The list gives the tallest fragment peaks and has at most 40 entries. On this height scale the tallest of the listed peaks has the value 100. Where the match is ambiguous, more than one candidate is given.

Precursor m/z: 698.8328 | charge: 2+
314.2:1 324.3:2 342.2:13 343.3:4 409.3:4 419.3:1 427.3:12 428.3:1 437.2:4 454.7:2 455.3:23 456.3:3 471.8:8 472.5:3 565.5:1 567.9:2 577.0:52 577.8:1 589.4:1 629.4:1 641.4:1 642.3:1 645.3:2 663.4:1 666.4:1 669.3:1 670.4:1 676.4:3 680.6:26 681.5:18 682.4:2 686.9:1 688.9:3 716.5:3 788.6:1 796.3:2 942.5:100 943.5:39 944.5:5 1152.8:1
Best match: (+27.99)-SEPIPESNDGPVK, fairly confident
Modifications: formylation on the N-terminus | Theoretical neutral mass: 1395.6518 Da | Precursor error: -0.5 ppm | Share of listed intensity explained: 75% | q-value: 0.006 | Precursor neutral mass: 1395.651 Da
Fragment ions:
y9: 942.5
y11 2+: 577.0
y9 isotope: 943.5
b4: 455.3
b3: 342.2
a4: 427.3
y9 2+: 471.8
y3: 343.3
b4-H2O: 437.2
b4 isotope: 456.3
y7: 716.5
y11-H2O 2+: 567.9
b6-H2O: 663.4
a3: 314.2

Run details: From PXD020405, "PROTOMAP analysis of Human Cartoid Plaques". In terms of species, the sample is from Homo sapiens. The proteins were cleaved with trypsin. MS/MS fragmentation: CID. Fragment m/z values are accurate only to about 0.5.